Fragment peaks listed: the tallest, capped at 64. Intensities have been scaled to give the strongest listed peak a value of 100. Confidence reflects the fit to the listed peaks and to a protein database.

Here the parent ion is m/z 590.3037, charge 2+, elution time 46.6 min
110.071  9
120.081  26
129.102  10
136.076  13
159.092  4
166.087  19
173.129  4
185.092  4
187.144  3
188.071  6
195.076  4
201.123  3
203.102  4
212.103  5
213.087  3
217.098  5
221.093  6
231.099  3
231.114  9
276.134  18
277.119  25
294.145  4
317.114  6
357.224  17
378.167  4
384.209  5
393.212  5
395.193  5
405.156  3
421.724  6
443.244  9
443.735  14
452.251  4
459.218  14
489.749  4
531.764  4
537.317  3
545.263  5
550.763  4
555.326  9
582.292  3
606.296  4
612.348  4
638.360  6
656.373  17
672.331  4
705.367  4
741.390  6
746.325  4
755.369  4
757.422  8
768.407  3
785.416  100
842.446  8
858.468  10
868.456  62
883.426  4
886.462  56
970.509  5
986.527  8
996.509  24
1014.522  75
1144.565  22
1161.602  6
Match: LSRPTTETQF [0.99]
Elemental formula: C51H82N14O18
Mass error: -0.3 ppm
Matched intensity: 72%
Bonds covered: 7 of 9
Protein: Spermatogenesis-associated serine-rich protein 2 (SPATS2, Q86XZ4)
Protein's organism: Homo sapiens
Residues the ladder does not order: L1-S2, P4-T5
Identified fragments:
* 785.416 = b7
* 1014.522 = b9
* 868.456 = b8-H2O
* 886.462 = b8
* 120.081 = F immonium
* 277.119 = y2-NH3
* 996.509 = b9-H2O
* 166.087 = y1
* 276.134 = y2-H2O
* 357.224 = b3
* 656.373 = b6
* 443.735 = b8 2+
* 858.468 = a8
* 555.326 = b5
* 986.527 = a9
* 757.422 = a7
* 638.360 = b6-H2O
* 395.193 = y3
* 393.212 = b7 2+
* 384.209 = b7-H2O 2+
* 294.145 = y2
* 173.129 = a2
* 378.167 = y3-NH3
* 203.102 = int(TT)
* 185.092 = int(TT-H2O)
* 213.087 = int(TE-H2O)
* 201.123 = b2
* 231.099 = int(TE)
* 537.317 = b5-H2O

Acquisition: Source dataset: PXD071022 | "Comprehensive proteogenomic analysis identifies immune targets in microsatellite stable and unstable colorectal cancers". Species: Homo sapiens. Sample conditions: material: primary tumor tissue (colon); clinical group: colorectal adenocarcinoma; extract: HLA class I peptides (W6/32 immunoprecipitation). The spectra come from peptides that were not subjected to protease digestion. Data were collected on Orbitrap Ascend.